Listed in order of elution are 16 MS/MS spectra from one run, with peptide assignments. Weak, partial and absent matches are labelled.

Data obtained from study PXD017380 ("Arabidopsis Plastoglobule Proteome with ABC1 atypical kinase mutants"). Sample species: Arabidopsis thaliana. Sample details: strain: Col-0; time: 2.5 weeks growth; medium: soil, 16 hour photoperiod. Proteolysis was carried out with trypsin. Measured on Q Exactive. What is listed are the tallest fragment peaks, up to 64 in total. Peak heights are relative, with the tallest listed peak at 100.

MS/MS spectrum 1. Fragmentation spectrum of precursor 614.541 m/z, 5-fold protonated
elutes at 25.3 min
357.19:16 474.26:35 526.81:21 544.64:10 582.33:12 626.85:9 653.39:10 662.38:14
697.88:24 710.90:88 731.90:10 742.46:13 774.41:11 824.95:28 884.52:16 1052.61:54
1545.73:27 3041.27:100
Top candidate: SRPVM[Oxidation]IHRAVLGSVERMFAILLEHYK, probability 0.60
Interpreted peaks: {"474.26": "b13+++", "582.33": "b10++", "710.90": "b13++", "824.95": "b15++"}

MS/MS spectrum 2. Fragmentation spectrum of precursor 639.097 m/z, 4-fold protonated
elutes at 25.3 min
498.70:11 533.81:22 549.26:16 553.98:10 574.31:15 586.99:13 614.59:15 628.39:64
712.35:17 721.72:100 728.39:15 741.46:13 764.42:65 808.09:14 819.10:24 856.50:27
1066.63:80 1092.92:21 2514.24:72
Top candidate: VYKGPDHPHEAQKPLDLPIRDK, probability 0.90
PTMs: none
Bonds covered: 7 of 21
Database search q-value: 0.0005
Order not shown by the fragments: V1-Y2, G4-P8, H9-K13, P14-L15, P18-K22
Interpreted peaks: {"533.81": "y9++", "553.98": "y14+++", "628.39": "y5", "721.72": "y19+++", "741.46": "y6", "764.42": "y20+++", "856.50": "y7", "1066.63": "y9"}

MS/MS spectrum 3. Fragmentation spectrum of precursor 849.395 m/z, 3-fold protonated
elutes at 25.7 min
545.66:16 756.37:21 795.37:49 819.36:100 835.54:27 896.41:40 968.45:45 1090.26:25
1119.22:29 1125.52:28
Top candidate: M[Oxidation]KEDDALPTTTTTGTATGTAM[Oxidation]ANSK, probability 0.60
Interpreted peaks: {"795.37": "y8", "819.36": "b7", "896.41": "y9", "1125.52": "y12"}

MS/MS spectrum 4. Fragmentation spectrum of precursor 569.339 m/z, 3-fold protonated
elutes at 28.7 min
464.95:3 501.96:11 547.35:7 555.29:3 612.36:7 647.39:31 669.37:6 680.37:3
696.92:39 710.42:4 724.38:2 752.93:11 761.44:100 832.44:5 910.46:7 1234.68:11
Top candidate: AIEVAEKVRPVPEIR, probability 0.90
PTMs: none
Bonds covered: 5 of 14
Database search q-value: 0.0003
Order not shown by the fragments: A1-I2, A5-E6, K7-R9, P10-R15
Interpreted peaks: {"464.95": "y12+++", "547.35": "y9++", "647.39": "y11++", "696.92": "y12++", "710.42": "y6", "724.38": "b7-NH3", "752.93": "y13-NH3++", "761.44": "y13++"}

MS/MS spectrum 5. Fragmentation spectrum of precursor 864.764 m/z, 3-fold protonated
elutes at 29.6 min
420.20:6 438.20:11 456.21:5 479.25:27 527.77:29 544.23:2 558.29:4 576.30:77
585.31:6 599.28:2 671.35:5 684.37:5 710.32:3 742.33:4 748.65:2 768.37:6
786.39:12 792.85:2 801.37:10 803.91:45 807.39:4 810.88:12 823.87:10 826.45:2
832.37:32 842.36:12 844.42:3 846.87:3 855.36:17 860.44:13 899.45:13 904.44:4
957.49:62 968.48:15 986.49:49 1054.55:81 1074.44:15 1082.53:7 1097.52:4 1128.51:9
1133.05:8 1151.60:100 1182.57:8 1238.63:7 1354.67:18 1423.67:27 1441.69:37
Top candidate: AEDIDKNISPPSSSPPPPSAEEVTK, probability 0.90
PTMs: none
Bonds covered: 8 of 24
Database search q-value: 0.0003
Order not shown by the fragments: A1-D5, K6-I8, P10-S13, P18-K25
Interpreted peaks: {"456.21": "int. PPSSS", "479.25": "y9++", "527.77": "y10++", "544.23": "b5", "576.30": "y11++", "803.91": "y16++", "860.44": "y8", "899.45": "b8", "957.49": "y9", "968.48": "b9-H2O", "986.49": "b9", "1054.55": "y10", "1151.60": "y11", "1238.63": "y12", "1423.67": "b14-H2O", "1441.69": "b14"}

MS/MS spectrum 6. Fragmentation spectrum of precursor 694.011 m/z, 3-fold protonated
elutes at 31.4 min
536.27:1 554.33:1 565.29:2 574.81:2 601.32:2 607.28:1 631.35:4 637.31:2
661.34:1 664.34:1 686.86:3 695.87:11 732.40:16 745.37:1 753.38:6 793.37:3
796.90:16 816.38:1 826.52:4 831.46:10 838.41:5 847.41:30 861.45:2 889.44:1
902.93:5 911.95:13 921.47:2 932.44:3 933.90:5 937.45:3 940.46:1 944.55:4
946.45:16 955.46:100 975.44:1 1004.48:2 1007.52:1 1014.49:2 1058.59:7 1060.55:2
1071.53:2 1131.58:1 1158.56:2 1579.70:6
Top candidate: AVSETSDELAKWYGPDRR, probability 0.90
PTMs: none
Bonds covered: 7 of 17
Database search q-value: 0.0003
Order not shown by the fragments: A1-V2, E4-T5, A10-R18
Interpreted peaks: {"574.81": "y9++", "631.35": "y10++", "637.31": "y16+++", "686.86": "y11-H2O++", "695.87": "y11++", "753.38": "y12++", "796.90": "y13++", "838.41": "y14-H2O++", "902.93": "y15-H2O++", "911.95": "y15++", "946.45": "y16-H2O++", "955.46": "y16++", "1060.55": "y8-NH3", "1131.58": "y9-NH3"}
Probable co-eluting peptide: AAALNIVPTSTGAAK, charge 2, m/z 692.90; its peaks: b6 554.33, y8 732.40, y9 831.46, y10 944.55, y11 1058.59

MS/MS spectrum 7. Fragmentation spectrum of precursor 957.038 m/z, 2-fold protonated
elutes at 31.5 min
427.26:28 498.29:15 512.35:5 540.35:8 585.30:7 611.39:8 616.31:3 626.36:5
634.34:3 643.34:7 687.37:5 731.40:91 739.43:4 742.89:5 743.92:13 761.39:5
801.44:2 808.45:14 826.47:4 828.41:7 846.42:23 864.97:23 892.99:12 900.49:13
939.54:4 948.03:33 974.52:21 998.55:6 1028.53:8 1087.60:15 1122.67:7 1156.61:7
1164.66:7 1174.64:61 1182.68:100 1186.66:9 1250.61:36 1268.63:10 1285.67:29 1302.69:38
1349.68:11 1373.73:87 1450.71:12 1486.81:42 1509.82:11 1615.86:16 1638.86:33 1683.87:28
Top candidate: IALELAQSLKDPTEEKK, probability 0.99
PTMs: none
Bonds covered: 14 of 16
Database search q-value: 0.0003
Order not shown by the fragments: T13-E14
Interpreted peaks: {"512.35": "a5", "540.35": "b5", "611.39": "b6", "634.34": "y5", "643.34": "y11-NH3++", "687.37": "y12++", "731.40": "y6", "739.43": "b7", "743.92": "y13++", "808.45": "y14++", "826.47": "b8", "828.41": "y7-H2O", "846.42": "y7", "864.97": "y15++", "900.49": "y16++", "939.54": "b9", "948.03": "precursor-H2O++", "974.52": "y8", "1087.60": "y9", "1156.61": "y10-H2O", "1164.66": "b11-H2O", "1174.64": "y10", "1182.68": "b11", "1285.67": "y11-NH3", "1302.69": "y11", "1373.73": "y12", "1486.81": "y13", "1509.82": "b14", "1615.86": "y14", "1638.86": "b15"}

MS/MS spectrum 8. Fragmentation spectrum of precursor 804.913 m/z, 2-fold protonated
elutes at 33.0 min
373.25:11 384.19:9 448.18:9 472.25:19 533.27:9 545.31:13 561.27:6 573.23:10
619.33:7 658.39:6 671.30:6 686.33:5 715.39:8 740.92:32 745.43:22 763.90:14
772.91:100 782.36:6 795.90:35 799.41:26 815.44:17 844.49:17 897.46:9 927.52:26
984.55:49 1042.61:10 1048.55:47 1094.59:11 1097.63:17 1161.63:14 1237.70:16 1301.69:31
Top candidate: DKGM[Oxidation]IGM[Oxidation]VSIGDVVR, probability 0.90
PTMs: oxidation on M4 and oxidation on M7
Bonds covered: 6 of 14
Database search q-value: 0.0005
Order not shown by the fragments: D1-M4, G6-M7, G11-R15
Interpreted peaks: {"384.19": "b4-CH4SO", "448.18": "b4", "533.27": "a5", "545.31": "y5", "561.27": "b5", "658.39": "y6", "745.43": "y7", "772.91": "precursor-CH4SO++", "795.90": "precursor-H2O++", "844.49": "y8", "984.55": "y10-CH4SO", "1048.55": "y10", "1097.63": "y11-CH4SO", "1161.63": "y11", "1301.69": "y13-CH4SO"}

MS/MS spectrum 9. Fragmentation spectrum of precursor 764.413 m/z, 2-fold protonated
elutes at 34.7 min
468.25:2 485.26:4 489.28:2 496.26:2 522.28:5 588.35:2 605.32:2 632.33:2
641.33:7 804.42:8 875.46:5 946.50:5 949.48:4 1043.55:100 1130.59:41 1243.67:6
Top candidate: AVNLSPAASEVLGSGR, probability 0.99
PTMs: none
Bonds covered: 8 of 15
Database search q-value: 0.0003
Order not shown by the fragments: A1-N3, S9-E10, L12-R16
Interpreted peaks: {"468.25": "b5-NH3", "489.28": "y5", "522.28": "y11++", "588.35": "y6", "804.42": "y8", "875.46": "y9", "946.50": "y10", "1043.55": "y11", "1130.59": "y12", "1243.67": "y13"}

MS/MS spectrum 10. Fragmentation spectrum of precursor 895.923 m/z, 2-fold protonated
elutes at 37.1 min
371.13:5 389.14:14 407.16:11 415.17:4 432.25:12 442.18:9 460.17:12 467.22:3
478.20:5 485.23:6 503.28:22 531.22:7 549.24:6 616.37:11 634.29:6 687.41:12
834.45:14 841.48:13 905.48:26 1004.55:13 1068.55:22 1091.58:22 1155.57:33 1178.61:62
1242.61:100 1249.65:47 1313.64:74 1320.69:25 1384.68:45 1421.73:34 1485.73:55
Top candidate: M[Oxidation]SATAASSYAM[Oxidation]ALADVAK, probability 0.99
PTMs: oxidation on M1 and oxidation on M11
Bonds covered: 12 of 17
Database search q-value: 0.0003
Order not shown by the fragments: M1-A3, D15-K18
Interpreted peaks: {"407.16": "b4", "432.25": "y4", "478.20": "b5", "503.28": "y5", "531.22": "b6-H2O", "549.24": "b6", "616.37": "y6", "687.41": "y7", "834.45": "y8", "841.48": "y9-CH4SO", "905.48": "y9", "1004.55": "y10-CH4SO", "1068.55": "y10", "1091.58": "y11-CH4SO", "1155.57": "y11", "1178.61": "y12-CH4SO", "1242.61": "y12", "1249.65": "y13-CH4SO", "1313.64": "y13", "1320.69": "y14-CH4SO", "1384.68": "y14", "1421.73": "y15-CH4SO", "1485.73": "y15"}

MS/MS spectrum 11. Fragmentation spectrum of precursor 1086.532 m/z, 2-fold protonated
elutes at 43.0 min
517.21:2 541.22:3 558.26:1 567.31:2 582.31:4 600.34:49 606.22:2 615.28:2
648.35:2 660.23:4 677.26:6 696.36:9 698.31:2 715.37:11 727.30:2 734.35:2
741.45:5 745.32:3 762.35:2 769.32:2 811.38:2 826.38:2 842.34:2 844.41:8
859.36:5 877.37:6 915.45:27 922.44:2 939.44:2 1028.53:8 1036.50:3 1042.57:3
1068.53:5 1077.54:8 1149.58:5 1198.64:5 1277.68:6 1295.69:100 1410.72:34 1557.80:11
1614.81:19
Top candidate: KVEDTKPKTHMDFGYTM[Oxidation]K, probability 0.60
Interpreted peaks: {"541.22": "y4-NH3", "558.26": "y4", "615.28": "y5", "648.35": "b11++", "745.32": "y6-NH3", "762.35": "y6", "859.36": "y7-H2O", "877.37": "y7", "1077.54": "precursor-H2O++", "1277.68": "b11-H2O", "1295.69": "b11", "1410.72": "b12", "1557.80": "b13", "1614.81": "b14"}

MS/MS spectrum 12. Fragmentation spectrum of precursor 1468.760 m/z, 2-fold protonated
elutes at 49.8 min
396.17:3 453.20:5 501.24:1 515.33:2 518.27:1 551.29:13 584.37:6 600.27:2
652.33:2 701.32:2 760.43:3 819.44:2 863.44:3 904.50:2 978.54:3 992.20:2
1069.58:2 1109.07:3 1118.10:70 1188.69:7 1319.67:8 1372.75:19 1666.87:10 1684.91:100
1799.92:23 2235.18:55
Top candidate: EAPVGFTPPQLDPNTPSPIFAGSTGGLLR, probability 0.90
PTMs: none
Bonds covered: 9 of 28
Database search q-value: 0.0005
Order not shown by the fragments: E1-T7, P9-L11, P13-T15, P16-S17, P18-I19, F20-A21, G22-T24, G25-R29
Interpreted peaks: {"515.33": "y5", "760.43": "y8", "978.54": "y10", "1069.58": "y21++", "1109.07": "y22-H2O++", "1118.10": "y22++", "1188.69": "y12", "1372.75": "y14", "1684.91": "y17", "1799.92": "y18", "2235.18": "y22"}

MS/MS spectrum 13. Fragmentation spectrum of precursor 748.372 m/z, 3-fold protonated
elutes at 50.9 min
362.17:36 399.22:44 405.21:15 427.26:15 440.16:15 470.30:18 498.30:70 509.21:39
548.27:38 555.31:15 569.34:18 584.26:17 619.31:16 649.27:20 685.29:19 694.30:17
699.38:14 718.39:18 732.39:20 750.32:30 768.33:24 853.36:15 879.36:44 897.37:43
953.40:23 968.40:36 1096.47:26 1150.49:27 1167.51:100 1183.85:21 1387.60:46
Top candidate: DVFM[Oxidation]SATEAQAYGIVDLVAVQ, probability 0.90
PTMs: oxidation on M4
Bonds covered: 8 of 20
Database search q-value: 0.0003
Order not shown by the fragments: D1-F3, S5-T7, Y12-G13, I14-Q21
Interpreted peaks: {"362.17": "b3", "405.21": "int. AYGI", "427.26": "int. VDLV", "509.21": "b4", "649.27": "b6-H2O", "750.32": "b7-H2O", "768.33": "b7", "879.36": "b8-H2O", "897.37": "b8", "968.40": "b9", "1096.47": "b10", "1167.51": "b11", "1387.60": "b13"}

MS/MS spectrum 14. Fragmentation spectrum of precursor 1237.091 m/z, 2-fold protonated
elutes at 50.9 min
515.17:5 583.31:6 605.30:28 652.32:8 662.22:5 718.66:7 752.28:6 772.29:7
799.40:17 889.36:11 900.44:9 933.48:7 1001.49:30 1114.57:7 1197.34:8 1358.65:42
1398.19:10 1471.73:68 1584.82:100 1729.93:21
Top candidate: DSGDGTEQVLLDELTTFNDYIK, probability 0.90
PTMs: none
Bonds covered: 9 of 21
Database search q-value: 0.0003
Order not shown by the fragments: D1-E7, Q8-V9, D12-E13, N18-K22
Interpreted peaks: {"515.17": "b6-H2O", "652.32": "y5", "662.22": "b7", "772.29": "b8-H2O", "799.40": "y6", "889.36": "b9", "900.44": "y7", "1001.49": "y8", "1114.57": "y9", "1358.65": "y11", "1471.73": "y12", "1584.82": "y13"}

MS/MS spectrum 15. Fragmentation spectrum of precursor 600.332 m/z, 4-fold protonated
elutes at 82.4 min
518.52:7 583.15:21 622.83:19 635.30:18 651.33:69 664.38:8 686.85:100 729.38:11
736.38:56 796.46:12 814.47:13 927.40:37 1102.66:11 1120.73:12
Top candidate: VKTVIDASLVAGFTIRYGESGSK, probability 0.60
Interpreted peaks: {"622.83": "y11++", "651.33": "y12++", "686.85": "y13++", "736.38": "y14++", "796.46": "b8-H2O", "814.47": "b8"}

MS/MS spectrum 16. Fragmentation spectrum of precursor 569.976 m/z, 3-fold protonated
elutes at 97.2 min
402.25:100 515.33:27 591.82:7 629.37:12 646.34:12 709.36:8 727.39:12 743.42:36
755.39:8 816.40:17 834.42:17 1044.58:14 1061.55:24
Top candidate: EGVIQHSTINNLGIGR, probability 0.90
PTMs: none
Bonds covered: 5 of 15
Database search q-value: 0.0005
Order not shown by the fragments: E1-H6, S7-I9, G13-R16
Interpreted peaks: {"402.25": "y4", "515.33": "y5", "629.37": "y6", "646.34": "b6-H2O", "743.42": "y7", "834.42": "b8-H2O", "1044.58": "y10", "1061.55": "b10-H2O"}